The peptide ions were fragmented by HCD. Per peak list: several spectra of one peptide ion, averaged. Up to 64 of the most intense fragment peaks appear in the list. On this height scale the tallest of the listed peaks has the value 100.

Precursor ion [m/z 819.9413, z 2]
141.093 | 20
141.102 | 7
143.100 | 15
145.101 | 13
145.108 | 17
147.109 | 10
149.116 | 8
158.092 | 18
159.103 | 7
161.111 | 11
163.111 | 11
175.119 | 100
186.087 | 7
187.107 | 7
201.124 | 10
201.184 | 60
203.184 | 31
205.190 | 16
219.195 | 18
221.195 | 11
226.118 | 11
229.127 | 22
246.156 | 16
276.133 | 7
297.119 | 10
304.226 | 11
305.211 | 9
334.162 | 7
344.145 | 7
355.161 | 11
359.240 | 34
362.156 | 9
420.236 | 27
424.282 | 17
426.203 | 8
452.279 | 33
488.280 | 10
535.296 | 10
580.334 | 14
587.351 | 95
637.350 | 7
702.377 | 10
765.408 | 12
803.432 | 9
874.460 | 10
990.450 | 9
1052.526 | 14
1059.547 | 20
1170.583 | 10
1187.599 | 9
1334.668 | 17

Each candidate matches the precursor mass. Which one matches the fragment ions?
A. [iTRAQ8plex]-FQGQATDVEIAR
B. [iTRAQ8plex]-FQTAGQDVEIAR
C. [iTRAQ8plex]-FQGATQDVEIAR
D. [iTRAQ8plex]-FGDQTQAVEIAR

Option A. Compare the matched b and y ions: 15 for A, 11 for B, 12 for C and 8 for D.

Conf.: 0.99
Fragment ions:
175.119,y1
246.156,y2
359.240,y3
488.280,y4
587.351,y5
702.377,y6
803.432,y7
874.460,y8
1059.547,y10
1187.599,y11
452.279,b1
580.334,b2
637.350,b3
765.408,b4
1052.526,b7
158.092,y1-NH3
229.127,y2-NH3
1170.583,y11-NH3
424.282,a1
186.087,internal QG
344.145,internal DVE
305.211,tag ion